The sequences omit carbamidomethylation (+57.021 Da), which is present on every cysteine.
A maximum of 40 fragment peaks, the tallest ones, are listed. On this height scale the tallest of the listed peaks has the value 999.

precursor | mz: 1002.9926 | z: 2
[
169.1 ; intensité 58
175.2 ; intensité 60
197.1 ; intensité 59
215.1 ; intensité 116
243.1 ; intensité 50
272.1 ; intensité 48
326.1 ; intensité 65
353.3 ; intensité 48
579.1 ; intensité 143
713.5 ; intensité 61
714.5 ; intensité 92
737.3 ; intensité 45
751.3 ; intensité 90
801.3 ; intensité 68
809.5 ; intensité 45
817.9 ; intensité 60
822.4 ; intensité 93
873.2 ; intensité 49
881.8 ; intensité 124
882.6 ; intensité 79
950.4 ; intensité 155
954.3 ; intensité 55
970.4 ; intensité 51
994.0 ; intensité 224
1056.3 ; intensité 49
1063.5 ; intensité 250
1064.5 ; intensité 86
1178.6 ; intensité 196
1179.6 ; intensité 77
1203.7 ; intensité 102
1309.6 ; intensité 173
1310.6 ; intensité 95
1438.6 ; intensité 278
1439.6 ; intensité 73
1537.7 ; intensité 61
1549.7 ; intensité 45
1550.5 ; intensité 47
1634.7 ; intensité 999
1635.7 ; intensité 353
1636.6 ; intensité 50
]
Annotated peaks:
175.2  y1
579.1  y5
751.3  y7
822.4  y8
950.4  y9
1063.5  y10
1178.6  y11
1309.6  y12
1438.6  y13
1537.7  y14
1634.7  y15
817.9  y15^2
881.8  y16^2
243.1  b2
353.3  b3-H2O
215.1  a2
994.0  precursor-H2O^2
1064.5  y10+i
1179.6  y11+i
1310.6  y12+i
1439.6  y13+i
1635.7  y15+i
Candidate: EIKPVEMDIQAGDVSSMR
Chance of being right: 99%
Chemical formula: C83H141N23O30S2
Precursor error: +2.5 ppm
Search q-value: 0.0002
Source protein: Xin actin-binding repeat-containing protein 2 (XIRP2, A4UGR9)
Stretches of unproven order: E1-I2, G12-D13, V14-M17

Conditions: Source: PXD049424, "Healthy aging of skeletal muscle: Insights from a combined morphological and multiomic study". Sample from Homo sapiens. Label-free proteomic profiling of healthy human skeletal muscle biopsies from two groups, to describe molecular differences in muscle under physiological conditions. The proteomes of the two groups were compared as part of a combined morphological, transcriptomic and proteomic study. The sample: material: skeletal muscle biopsy; clinical group: healthy (no neuromuscular disorder); extract: whole tissue protein lysate, tryptic digest. The proteins underwent trypsin digestion. Fragmentation by HCD; spectra measured on Orbitrap Fusion Lumos. Expect fragment mass errors of up to 0.5 m/z.